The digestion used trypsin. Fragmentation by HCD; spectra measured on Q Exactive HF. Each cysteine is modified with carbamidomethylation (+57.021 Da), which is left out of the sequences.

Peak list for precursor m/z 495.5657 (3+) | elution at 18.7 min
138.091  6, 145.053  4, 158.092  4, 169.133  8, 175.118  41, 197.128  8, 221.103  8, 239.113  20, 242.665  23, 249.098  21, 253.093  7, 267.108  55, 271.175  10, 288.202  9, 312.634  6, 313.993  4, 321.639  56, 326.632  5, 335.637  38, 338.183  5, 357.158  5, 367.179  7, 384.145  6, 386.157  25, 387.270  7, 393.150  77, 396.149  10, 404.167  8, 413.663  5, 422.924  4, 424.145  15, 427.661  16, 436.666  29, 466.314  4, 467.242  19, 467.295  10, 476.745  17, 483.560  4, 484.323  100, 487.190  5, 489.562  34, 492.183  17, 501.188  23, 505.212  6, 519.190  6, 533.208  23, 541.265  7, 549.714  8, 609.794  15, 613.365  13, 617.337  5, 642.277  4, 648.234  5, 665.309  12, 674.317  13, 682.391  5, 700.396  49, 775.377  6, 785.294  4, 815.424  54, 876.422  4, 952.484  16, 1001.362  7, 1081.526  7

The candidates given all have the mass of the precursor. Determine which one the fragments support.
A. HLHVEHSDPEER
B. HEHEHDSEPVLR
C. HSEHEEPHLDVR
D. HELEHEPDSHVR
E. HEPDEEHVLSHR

Final answer: B, HEHEHDSEPVLR. b and y ion matches: 2 for A, 24 for B, 2 for C, 4 for D and 4 for E.

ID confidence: 99%
Peaks accounted for: 175.118 -> y1, 288.202 -> y2, 387.270 -> y3, 484.323 -> y4, 242.665 -> y4²⁺, 613.365 -> y5, 700.396 -> y6, 815.424 -> y7, 952.484 -> y8, 476.745 -> y8²⁺, 1081.526 -> y9, 541.265 -> y9²⁺, 609.794 -> y10²⁺, 674.317 -> y11²⁺, 267.108 -> b2, 404.167 -> b3, 533.208 -> b4, 335.637 -> b5²⁺, 785.294 -> b6, 393.150 -> b6²⁺, 436.666 -> b7²⁺, 1001.362 -> b8, 501.188 -> b8²⁺, 549.714 -> b9²⁺, 158.092 -> y1-NH3, 271.175 -> y2-NH3, 466.314 -> y4-H2O, 467.295 -> y4-NH3, 682.391 -> y6-H2O, 665.309 -> y11-H2O²⁺, 249.098 -> b2-H2O, 386.157 -> b3-H2O, 326.632 -> b5-H2O²⁺, 384.145 -> b6-H2O²⁺, 427.661 -> b7-H2O²⁺, 492.183 -> b8-H2O²⁺, 239.113 -> a2, 505.212 -> a4, 489.562 -> precursor-H2O³⁺, 169.133 -> internal PV-CO, 197.128 -> internal PV, 253.093 -> internal HD, 396.149 -> internal EHE, 519.190 -> internal HEHD